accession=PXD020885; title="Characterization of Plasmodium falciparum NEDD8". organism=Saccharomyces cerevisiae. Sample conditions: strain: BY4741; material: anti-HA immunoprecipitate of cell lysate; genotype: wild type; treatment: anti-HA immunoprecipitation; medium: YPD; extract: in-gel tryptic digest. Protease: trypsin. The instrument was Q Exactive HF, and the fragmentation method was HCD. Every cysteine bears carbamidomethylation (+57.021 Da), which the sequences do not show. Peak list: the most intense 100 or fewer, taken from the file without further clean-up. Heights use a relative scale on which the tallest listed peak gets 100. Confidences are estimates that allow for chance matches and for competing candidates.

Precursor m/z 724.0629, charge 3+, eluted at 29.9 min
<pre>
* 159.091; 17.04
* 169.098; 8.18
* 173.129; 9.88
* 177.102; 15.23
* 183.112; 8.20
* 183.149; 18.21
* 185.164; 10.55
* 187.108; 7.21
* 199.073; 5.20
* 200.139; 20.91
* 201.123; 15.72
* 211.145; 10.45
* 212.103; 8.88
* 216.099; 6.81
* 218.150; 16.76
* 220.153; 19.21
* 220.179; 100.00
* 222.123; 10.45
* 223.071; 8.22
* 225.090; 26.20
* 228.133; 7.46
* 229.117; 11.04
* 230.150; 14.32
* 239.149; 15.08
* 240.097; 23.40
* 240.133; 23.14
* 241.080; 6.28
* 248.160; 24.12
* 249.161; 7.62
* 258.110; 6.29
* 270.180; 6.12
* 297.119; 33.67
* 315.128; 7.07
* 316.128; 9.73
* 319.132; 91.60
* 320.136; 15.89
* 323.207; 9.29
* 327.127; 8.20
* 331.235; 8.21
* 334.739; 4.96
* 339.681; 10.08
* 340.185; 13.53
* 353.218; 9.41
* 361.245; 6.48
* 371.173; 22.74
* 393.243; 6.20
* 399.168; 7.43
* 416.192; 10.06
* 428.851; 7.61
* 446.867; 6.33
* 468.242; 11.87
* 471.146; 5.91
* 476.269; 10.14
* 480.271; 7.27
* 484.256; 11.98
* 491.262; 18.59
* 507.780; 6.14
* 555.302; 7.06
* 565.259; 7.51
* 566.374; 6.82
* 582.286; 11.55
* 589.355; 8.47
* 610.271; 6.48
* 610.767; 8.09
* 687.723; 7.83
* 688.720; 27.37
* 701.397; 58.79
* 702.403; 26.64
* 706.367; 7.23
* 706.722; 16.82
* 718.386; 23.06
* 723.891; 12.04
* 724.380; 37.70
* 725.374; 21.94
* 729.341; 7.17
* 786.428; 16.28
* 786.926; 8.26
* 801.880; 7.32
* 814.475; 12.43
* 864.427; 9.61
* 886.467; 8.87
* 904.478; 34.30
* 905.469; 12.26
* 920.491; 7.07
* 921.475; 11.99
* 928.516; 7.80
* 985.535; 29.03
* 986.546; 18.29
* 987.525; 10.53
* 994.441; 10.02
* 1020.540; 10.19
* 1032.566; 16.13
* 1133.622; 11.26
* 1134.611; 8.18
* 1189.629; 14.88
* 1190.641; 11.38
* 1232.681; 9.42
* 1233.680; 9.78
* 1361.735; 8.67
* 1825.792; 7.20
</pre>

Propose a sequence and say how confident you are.
  QKLDNPIEVTKWEIDLTK: 99%

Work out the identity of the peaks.
904.48: y(7)
248.16: y(2)
240.13: b(2)-NH3
718.39: y(6)
159.09: imm(W)
786.43: y(13)++
1032.57: y(8)
239.15: b(2)-H2O
230.15: y(2)-H2O
340.19: PIE internal
905.47: b(15)++
921.48: b(8)-NH3
468.24: b(4)-NH3
582.29: b(5)-NH3
1133.62: y(9)
1020.54: b(9)-NH3
476.27: y(4)
339.68: b(6)-H2O++
1233.68: y(10) 13C
1232.68: y(10)
353.22: b(3)-NH3
886.47: y(7)-H2O
1361.74: y(11)
589.36: y(5)
786.93: y(13)++ 13C
327.13: DNP internal
249.16: y(2) 13C
920.49: b(8)-H2O
361.25: y(3)
507.78: y(8)-H2O++

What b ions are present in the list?
b15.

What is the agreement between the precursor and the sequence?
Taking 724.0633 as the calculated m/z, the error equals -0.6 ppm.

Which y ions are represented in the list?
y2, y3, y4, y5, y6, y7, y8, y9, y10, y11 and y13.